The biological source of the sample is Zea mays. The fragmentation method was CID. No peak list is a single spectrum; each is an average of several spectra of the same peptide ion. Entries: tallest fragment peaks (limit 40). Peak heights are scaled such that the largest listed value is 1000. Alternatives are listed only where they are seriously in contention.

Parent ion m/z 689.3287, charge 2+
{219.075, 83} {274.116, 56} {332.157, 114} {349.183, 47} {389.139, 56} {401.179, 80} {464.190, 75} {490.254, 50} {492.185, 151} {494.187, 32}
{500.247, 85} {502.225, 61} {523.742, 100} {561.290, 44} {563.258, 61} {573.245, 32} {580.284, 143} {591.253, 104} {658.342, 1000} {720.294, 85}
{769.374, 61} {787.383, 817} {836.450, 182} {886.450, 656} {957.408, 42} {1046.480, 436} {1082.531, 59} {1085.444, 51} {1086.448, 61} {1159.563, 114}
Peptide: SMLC[+57.0215]VEPASVER
Conf.: 99%
Formula: C56H96N16O20S2
Calculated monoisotopic mass: 1376.6428 Da
Explained intensity: 88%
Marked peaks:
219.075	b2
274.116	LC[+57.0215] internal
332.157	b3
389.139	C[+57.0215]VE internal
464.190	a4
490.254	y4
492.185	b4
502.225	LC[+57.0215]VE internal
523.742	y9++
561.290	y5
563.258	a5
573.245	b5-H2O
580.284	y10++
591.253	b5
658.342	y6
720.294	b6
769.374	y7-H2O
787.383	y7
886.450	y8
957.408	b9-H2O
1046.480	y9
1159.563	y10